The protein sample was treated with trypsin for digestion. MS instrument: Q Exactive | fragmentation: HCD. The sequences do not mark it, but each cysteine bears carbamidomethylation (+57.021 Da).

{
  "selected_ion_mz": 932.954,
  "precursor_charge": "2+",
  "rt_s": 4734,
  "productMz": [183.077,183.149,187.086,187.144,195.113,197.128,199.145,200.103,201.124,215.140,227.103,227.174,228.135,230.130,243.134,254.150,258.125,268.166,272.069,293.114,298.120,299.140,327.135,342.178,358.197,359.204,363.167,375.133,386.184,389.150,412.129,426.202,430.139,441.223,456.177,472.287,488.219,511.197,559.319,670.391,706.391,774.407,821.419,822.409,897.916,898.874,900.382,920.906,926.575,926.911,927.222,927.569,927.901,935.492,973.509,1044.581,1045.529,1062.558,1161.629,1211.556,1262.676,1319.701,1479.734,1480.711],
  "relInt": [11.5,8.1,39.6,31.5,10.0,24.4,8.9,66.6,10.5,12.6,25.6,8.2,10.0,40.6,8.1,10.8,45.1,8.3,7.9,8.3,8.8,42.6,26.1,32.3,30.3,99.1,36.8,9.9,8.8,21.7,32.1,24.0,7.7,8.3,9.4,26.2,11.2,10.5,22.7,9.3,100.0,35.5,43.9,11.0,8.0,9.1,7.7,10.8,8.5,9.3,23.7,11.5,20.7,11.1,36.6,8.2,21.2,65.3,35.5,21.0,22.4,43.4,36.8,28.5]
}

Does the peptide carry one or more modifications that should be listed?
No reportable modification.

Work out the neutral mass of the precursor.
In daltons, 1863.893, from (m/z − 1.00728) × 2.

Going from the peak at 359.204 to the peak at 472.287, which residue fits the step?
A difference of 113.083 is observed; it matches leucine or isoleucine (L/I), residue mass 113.084.

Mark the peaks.
m/z 359.204: y3
m/z 472.287: y4
m/z 559.319: y5
m/z 706.391: y6
m/z 821.419: y7
m/z 1062.558: y9
m/z 1161.629: y10
m/z 1262.676: y11
m/z 1319.701: y12
m/z 1479.734: y13
m/z 258.125: b2
m/z 386.184: b3
m/z 342.178: y3-NH3
m/z 1045.529: y9-NH3
m/z 230.130: a2
m/z 201.124: int TV
m/z 228.135: int VQ

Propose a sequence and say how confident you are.
AWQCGTVQLDFSLPSR
P(correct): 99%
Other contenders: nothing close

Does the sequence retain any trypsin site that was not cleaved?
It has none.

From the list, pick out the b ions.
b2 and b3.

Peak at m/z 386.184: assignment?
Ion: b3. m/z: 386.184. Corresponds to the first 3 residues (AWQ), charge 1+.